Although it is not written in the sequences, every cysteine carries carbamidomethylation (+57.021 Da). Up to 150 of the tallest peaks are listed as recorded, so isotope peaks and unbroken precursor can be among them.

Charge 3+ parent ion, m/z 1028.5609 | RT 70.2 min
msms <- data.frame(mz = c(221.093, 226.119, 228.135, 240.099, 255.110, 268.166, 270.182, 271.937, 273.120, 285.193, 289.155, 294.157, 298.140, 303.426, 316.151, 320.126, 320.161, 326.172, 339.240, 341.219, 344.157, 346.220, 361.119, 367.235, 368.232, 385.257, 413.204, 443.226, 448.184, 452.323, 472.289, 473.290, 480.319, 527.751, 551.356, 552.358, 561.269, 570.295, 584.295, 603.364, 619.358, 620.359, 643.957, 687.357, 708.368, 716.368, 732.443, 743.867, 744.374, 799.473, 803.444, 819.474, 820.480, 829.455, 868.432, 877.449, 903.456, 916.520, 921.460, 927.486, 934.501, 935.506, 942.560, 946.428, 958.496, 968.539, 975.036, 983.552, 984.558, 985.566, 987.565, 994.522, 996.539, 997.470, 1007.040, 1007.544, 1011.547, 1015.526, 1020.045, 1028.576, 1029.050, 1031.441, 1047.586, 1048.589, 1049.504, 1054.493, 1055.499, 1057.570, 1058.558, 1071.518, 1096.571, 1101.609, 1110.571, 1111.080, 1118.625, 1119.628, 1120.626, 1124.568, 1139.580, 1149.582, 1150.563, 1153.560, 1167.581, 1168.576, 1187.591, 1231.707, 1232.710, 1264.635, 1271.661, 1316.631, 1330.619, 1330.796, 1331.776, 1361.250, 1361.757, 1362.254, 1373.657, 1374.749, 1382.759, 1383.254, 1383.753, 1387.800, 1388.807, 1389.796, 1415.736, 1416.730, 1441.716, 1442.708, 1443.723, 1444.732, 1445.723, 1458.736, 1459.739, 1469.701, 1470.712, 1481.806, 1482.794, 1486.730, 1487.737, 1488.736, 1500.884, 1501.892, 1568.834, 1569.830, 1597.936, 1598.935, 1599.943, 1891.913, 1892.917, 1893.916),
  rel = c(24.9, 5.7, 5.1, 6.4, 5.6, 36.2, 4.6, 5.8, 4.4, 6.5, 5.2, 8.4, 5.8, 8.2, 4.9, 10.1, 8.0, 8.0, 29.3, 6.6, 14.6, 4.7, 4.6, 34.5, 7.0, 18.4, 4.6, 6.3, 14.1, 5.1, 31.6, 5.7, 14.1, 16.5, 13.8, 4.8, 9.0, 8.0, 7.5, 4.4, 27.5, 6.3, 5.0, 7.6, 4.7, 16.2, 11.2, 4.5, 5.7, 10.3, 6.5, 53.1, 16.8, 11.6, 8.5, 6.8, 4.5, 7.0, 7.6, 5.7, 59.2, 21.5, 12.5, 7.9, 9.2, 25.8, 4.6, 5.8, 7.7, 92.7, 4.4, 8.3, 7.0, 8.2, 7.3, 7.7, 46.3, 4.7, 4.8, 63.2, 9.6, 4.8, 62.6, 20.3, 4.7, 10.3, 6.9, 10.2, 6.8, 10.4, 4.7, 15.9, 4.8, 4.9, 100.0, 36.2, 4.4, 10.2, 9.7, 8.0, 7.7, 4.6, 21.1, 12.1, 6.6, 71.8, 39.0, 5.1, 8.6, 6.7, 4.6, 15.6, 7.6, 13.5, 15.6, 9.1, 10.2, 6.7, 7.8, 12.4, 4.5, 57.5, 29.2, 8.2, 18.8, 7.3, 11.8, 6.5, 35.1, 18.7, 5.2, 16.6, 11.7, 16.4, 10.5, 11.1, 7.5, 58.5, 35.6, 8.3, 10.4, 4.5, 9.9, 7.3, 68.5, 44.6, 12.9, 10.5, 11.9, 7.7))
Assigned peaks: 1118.625 (y10); 1231.707 (y11); 1597.936 (y15); 1047.586 (y9); 934.501 (y8); 1486.730 (b13); 1387.800 (y13); 819.474 (y7); 1598.935 (y15 iso1); 1232.710 (y11 iso1); 268.166 (internal VPA); 1119.628 (y10 iso1); 1487.737 (b13 iso1); 367.235 (internal PIGV); 472.289 (y4); 1388.807 (y13 iso1); 619.358 (y5); 221.093 (b2); 935.506 (y8 iso1); 1048.589 (y9 iso1); 385.257 (y3); 820.480 (y7 iso1); 1458.736 (a13); 1469.701 (b13-NH3); 480.319 (internal PIGVI); 551.356 (internal PIGVIA); 1599.943 (y15 iso2); 1383.254 (y25²⁺ iso1); 1459.739 (a13 iso1); 732.443 (y6); 1470.712 (b13-NH3 iso1); 1500.884 (y14); 799.473 (y15²⁺); 1373.657 (b12); 1488.736 (b13 iso2); 320.161 (b3); 1382.759 (y25²⁺); 368.232 (y3-NH3); 877.449 (b16²⁺); 1316.631 (b11); 1187.591 (b10); 341.219 (internal GVIA); 620.359 (y5 iso1); 298.140 (internal PAE); 473.290 (y4 iso1); 744.374 (b13²⁺ iso1); 228.135 (y4-NH3²⁺); 316.151 (internal IDS); 552.358 (internal PIGVIA iso1); 270.182 (internal IGV); 1383.753 (y25²⁺ iso2); 1501.892 (y14 iso1); 743.867 (b13²⁺); 1120.626 (y10 iso2)
Proposed peptide: GYVPAERNK(+43.01)EEGLPIGVIAIDSIFSPIR
Match confidence: strong, 90%
Runners-up: nothing close
Modifications: carbamylation on K9
Molecular formula: C139H223N37O42
Calculated mass: 3082.6451 Da
Explained intensity: 54%
Cleavages seen: 18 of 27
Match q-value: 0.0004
Source protein: DNA-directed RNA polymerase subunit alpha (rpoA, A0A0S4KU95)
Organism: Candidatus Nitrospira
Residues the ladder does not order: G1-Y2, P4-E10, P26-R28

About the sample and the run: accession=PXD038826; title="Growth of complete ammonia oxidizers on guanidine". The origin of the sample is Candidatus Nitrospira inopinata. Proteins were proteolysed with trypsin. Fragmentation by HCD; spectra measured on Q Exactive HF.